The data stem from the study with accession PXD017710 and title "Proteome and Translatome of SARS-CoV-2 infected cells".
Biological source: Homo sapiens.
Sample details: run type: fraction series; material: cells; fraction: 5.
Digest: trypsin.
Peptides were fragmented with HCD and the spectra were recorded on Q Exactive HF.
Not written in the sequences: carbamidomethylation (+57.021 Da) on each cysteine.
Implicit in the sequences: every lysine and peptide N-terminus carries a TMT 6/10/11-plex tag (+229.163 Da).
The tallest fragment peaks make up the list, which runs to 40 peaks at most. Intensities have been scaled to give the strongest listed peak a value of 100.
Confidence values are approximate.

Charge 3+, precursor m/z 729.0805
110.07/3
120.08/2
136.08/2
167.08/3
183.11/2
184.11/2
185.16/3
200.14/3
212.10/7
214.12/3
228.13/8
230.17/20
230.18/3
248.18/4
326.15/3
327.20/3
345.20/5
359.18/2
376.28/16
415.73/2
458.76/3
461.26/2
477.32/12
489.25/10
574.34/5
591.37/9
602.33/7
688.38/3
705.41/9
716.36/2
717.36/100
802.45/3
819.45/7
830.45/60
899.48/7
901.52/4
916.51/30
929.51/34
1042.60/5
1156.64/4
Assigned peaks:
y(1) +K: 376.28
y(2) +T: 477.32
y(3) +N: 591.37
y(4) +N: 705.41
y(5) +N: 819.45
y(6) +P: 916.51
y(6)(2+): 458.76
b(1) +D: 345.20
b(3) +GS: 489.25
b(4) +I: 602.33
b(5) +D: 717.36
b(6) +L: 830.45
b(7) +V: 929.51
b(8) +I: 1042.60
b(9) +N: 1156.64
y(3)-NH3: 574.34
y(4)-NH3: 688.38
y(6)-NH3: 899.48
a(3): 461.26
a(6): 802.45
a(7): 901.52
internal-PN-CO: 184.11
internal-IN-CO: 200.14
internal-PN: 212.10
internal-IN: 228.13
internal-PNN: 326.15
internal-VIN: 327.20
intact tag: 230.17
Matches:
  DGSIDLVINLPNNNTK 99%
Modified residues: only the fixed ones; Chemical formula: C89[13C]8H163N23[15N]2O31; Monoisotopic mass: 2184.2156 Da; Precursor mass error: +1.9 ppm; Explained intensity: 92%; Cleavages seen: 14 of 15; Source protein: Carbamoyl-phosphate synthase [ammonia], mitochondrial (CPS1, P31327); Position in protein: 1429-1444; Precursor neutral mass: 2184.220 Da